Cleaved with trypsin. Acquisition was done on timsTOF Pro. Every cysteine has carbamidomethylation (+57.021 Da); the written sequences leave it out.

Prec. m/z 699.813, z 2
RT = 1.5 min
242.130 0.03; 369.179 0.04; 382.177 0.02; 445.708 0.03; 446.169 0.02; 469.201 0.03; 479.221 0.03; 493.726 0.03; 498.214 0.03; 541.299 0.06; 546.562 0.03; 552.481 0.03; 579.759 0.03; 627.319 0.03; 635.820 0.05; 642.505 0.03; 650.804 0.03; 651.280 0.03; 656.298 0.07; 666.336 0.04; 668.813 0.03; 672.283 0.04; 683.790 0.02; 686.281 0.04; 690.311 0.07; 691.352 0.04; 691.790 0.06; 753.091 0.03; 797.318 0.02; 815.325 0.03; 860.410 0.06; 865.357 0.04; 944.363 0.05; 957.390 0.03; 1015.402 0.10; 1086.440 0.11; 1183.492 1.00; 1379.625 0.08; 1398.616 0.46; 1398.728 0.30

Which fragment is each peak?
int(PAAE) = 369.179 | y11^2 = 656.298 | y5 = 686.281 | y6-H2O = 797.318 | y6 = 815.325 | y7 = 944.363 | b9-NH3 = 957.390 | y8 = 1015.402 | y9 = 1086.440 | y10 = 1183.492 | p = 1398.616

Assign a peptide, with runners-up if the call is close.
SKPAAEETCYDK, 99%

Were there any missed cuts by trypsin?
None.